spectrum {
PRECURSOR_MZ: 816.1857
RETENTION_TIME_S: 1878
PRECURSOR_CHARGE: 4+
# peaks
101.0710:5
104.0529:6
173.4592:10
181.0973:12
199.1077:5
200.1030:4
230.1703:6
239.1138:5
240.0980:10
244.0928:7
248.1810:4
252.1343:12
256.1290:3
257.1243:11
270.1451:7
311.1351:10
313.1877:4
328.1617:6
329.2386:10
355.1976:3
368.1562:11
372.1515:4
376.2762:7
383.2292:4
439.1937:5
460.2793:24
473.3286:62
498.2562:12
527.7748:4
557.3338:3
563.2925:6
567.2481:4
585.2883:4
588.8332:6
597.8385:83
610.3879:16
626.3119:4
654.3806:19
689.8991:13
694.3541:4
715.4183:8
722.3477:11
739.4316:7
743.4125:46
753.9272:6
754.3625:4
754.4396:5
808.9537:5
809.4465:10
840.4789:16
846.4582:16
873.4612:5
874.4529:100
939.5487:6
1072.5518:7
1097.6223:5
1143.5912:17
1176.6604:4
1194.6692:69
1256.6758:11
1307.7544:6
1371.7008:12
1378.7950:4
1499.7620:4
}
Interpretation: [+229.1629]-VMPWMPTALDQQQQALPGTVTEHPK[+229.1629] (confidence 99%)
PTMs: a TMT 6/10/11-plex tag on the N-terminus and a TMT 6/10/11-plex tag on K25
Molecular formula: C140[13C]8H235N35[15N]2O41S2
Calculated mass: 3260.7092 Da
Precursor error: +1.4 ppm
Cleavages seen: 21 of 24
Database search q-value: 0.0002
Order not fixed by the main ion series: P6-T7, G18-T19
Peaks accounted for: 101.07 = Imm-Q, 104.05 = Imm-M, 181.10 = int. PT-18, 199.11 = int. PT, 200.10 = int. QA, 230.17 = cleaved tag, 244.09 = int. DQ, 252.13 = int. PTA-18, 256.13 = int. PGT, 257.12 = int. QQ, 270.15 = int. PTA, 313.19 = int. QAL, 328.16 = int. QQA, 329.24 = b1, 355.20 = int. PGTV, 368.16 = int. TEH, 372.15 = int. DQQ, 376.28 = y1, 383.23 = int. PTAL, 460.28 = b2, 473.33 = y2, 498.26 = int. PTALD, 557.33 = b3, 585.29 = int. PGTVTE, 588.83 = y9-18(2+), 597.84 = y9(2+), 610.39 = y3, 626.31 = int. PTALDQ, 654.38 = y10(2+), 689.90 = y11(2+), 715.42 = a4, 739.43 = y4, 743.41 = b4, 753.93 = y12(2+), 808.95 = y13-18(2+), 809.45 = y13-17(2+), 840.48 = y5, 846.46 = a5, 874.45 = b5, 939.55 = y6, 1072.55 = b7, 1097.62 = y8, 1143.59 = b8, 1176.66 = y9-18, 1194.67 = y9, 1256.68 = b9, 1307.75 = y10, 1371.70 = b10, 1378.80 = y11, 1499.76 = b11

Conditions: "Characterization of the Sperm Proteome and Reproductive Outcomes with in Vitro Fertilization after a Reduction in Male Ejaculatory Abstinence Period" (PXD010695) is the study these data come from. Taxon: Homo sapiens. Sample details: material: sperm from semen; clinical group: normal. Peptides were generated by digestion with trypsin. Instrument = Orbitrap Fusion; fragmentation = HCD.